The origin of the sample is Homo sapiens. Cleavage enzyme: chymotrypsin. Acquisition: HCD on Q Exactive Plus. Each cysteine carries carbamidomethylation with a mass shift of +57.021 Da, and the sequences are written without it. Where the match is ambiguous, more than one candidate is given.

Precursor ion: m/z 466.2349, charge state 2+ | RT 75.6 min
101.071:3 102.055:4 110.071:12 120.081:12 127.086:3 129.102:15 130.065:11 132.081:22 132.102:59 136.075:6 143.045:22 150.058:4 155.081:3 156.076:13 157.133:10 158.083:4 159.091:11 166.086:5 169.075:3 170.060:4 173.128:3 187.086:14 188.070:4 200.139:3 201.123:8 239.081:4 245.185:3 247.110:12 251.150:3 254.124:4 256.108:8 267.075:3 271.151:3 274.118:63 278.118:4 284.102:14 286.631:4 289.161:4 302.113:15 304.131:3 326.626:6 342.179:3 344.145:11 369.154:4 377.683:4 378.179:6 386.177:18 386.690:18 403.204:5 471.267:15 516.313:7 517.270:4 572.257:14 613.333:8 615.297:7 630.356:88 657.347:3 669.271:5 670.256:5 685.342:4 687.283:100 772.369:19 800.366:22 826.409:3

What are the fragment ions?
132.10 [y1], 245.19 [y2], 516.31 [y4], 630.36 [y5], 302.11 [b2], 572.26 [b4], 286.63 [b4(2+)], 687.28 [b5], 344.15 [b5(2+)], 800.37 [b6], 613.33 [y5-NH3], 284.10 [b2-H2O], 278.12 [b4-NH3(2+)], 669.27 [b5-H2O], 670.26 [b5-NH3], 274.12 [a2], 772.37 [a6], 271.15 [int NR], 386.18 [int NRD], 159.09 [immonium W]

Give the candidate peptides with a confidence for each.
DWNRDIL, 99%

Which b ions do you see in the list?
b2, b4, b5 and b6.